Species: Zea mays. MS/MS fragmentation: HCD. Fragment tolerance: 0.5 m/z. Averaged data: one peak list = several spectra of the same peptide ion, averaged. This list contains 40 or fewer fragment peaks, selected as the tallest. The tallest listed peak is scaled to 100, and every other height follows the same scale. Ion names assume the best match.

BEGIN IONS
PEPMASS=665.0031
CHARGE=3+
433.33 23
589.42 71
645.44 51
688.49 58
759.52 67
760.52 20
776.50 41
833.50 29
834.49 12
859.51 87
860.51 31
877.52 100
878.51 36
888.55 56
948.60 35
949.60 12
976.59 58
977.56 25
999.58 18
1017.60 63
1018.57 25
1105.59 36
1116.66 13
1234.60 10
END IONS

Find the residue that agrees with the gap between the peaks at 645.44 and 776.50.
The step is 131.06; methionine (M) has residue mass 131.04 and matches it.

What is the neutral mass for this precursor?
Taking the proton mass 1.00728 off the m/z and then multiplying by 3 gives 1991.987 Da.

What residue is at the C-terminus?
That is lysine (K).

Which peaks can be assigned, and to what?
* 433.33 = b3
* 589.42 = y5
* 645.44 = b5
* 688.49 = y6
* 759.52 = y7
* 776.50 = b6
* 877.52 = b7
* 878.51 = b7 13C
* 888.55 = y8
* 976.59 = b8
* 977.56 = b8 13C
* 999.58 = y9-H2O
* 1017.60 = y9
* 1018.57 = y9 13C
* 1105.59 = b9
* 1116.66 = y10
* 1234.60 = b10

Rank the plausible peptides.
LYRPDMTVEEAVDLVDK
Est. probability: 99%

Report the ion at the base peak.
At m/z 877.52: b7, corresponding to the first 7 residues (LYRPDMT), charge 1+.

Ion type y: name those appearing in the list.
y5, y6, y7, y8, y9 and y10.